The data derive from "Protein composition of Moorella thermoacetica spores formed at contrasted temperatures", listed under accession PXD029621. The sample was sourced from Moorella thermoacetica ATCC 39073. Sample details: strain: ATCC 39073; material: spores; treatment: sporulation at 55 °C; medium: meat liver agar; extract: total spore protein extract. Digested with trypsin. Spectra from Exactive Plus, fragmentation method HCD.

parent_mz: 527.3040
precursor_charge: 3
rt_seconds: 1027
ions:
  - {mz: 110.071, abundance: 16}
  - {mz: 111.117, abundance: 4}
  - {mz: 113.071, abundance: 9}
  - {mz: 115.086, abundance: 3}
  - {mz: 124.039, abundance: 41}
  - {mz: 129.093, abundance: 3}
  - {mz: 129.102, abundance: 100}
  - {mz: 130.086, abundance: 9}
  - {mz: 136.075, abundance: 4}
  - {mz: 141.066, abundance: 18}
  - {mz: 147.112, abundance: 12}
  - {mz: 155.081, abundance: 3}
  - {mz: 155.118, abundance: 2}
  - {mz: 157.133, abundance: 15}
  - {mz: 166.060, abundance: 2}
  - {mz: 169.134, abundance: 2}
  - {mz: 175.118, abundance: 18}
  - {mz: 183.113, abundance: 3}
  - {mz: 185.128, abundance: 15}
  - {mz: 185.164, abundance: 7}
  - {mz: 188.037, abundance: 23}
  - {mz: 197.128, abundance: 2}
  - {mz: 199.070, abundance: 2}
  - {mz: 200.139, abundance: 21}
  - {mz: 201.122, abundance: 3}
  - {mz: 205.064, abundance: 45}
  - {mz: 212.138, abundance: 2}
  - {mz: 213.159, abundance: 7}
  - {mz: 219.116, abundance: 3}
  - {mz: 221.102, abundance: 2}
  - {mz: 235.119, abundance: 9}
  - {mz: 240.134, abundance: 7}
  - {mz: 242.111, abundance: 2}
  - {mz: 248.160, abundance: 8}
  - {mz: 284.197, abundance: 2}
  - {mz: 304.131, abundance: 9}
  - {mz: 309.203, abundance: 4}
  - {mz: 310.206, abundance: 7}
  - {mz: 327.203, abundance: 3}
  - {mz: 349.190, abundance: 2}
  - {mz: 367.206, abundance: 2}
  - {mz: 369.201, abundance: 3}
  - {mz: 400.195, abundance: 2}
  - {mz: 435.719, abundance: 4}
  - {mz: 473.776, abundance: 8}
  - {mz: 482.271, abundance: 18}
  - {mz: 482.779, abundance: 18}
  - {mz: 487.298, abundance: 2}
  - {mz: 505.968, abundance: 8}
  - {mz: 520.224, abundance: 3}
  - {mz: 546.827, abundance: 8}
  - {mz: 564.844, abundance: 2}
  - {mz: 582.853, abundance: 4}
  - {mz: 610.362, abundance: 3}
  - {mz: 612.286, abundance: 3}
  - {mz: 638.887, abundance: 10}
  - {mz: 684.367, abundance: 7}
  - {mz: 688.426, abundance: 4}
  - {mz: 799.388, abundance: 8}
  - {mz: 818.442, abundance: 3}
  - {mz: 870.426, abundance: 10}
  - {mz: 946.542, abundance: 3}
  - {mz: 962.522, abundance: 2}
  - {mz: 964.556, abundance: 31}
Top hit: GM[Oxidation]VLAKPGSIKPHTK (0.99)
Modified residues: oxidation on M2 | Chemical formula: C70H122N20O19S | Error: -0.9 ppm | Intensity explained: 55% | Cleavages seen: 8 of 14 | Precursor neutral mass: 1578.890 Da
Peak labels:
y1-H2O: 129.102
b2: 205.064
y9: 964.556
y9(2+): 482.779
y4: 482.271
b2-CH4SO: 141.066
imm(H): 110.071
y1: 147.112
y12(2+): 638.887
b3: 304.131
y1-NH3: 130.086
prec-CH4SO(3+): 505.968
y9-H2O(2+): 473.776
y10(2+): 546.827
y2: 248.160
b3-CH4SO: 240.134
y13(2+): 688.426
y5: 610.362
y9-H2O: 946.542
int. VLA: 284.197
int. PGS: 242.111
y3-H2O: 367.206